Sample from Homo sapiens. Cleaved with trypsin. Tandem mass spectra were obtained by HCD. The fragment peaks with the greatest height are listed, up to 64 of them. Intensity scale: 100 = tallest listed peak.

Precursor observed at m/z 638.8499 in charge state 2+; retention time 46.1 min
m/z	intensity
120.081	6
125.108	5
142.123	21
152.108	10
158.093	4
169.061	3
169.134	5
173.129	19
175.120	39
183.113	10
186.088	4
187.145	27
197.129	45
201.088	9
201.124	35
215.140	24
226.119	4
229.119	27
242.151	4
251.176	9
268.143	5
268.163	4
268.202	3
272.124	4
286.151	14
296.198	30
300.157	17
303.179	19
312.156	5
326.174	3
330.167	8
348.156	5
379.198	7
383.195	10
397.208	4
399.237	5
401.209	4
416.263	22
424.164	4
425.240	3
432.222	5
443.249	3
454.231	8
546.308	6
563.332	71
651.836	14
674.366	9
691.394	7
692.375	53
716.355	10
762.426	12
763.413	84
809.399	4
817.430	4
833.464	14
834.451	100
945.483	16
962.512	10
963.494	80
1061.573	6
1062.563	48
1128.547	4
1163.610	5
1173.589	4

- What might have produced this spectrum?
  {"LTVEAAQ[Deamidated]FIQR": "near certain, 99%"}

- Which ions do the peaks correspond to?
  [(120.081, "imm F"), (158.093, "y1-NH3"), (173.129, "internal TV-CO"), (175.120, "y1"), (183.113, "internal TV-H2O"), (187.145, "a2"), (197.129, "b2-H2O"), (201.088, "internal EA"), (201.124, "internal TV"), (215.140, "b2"), (229.119, "internal VE"), (242.151, "internal IQ"), (272.124, "internal EAA"), (286.151, "y2-NH3"), (296.198, "b3-H2O"), (300.157, "internal VEA"), (303.179, "y2"), (312.156, "internal TVE-H2O"), (330.167, "internal TVE"), (348.156, "internal AQ[Deamidated]F"), (399.237, "y3-NH3"), (416.263, "y3"), (425.240, "b4-H2O"), (443.249, "b4"), (546.308, "y4-NH3"), (563.332, "y4"), (692.375, "y5"), (763.413, "y6"), (817.430, "y7-NH3"), (834.451, "y7"), (945.483, "y8-H2O"), (963.494, "y8"), (1062.563, "y9"), (1163.610, "y10")]

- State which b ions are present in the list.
  b2 and b4.

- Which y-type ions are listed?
  y1, y2, y3, y4, y5, y6, y7, y8, y9 and y10.

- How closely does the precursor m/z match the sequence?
  Calculated m/z 638.8484 implies an error of +2.3 ppm.

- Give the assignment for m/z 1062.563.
  m/z 1062.563 corresponds to y9, i.e. the last 9 residues (VEAAQFIQR), charge 1+.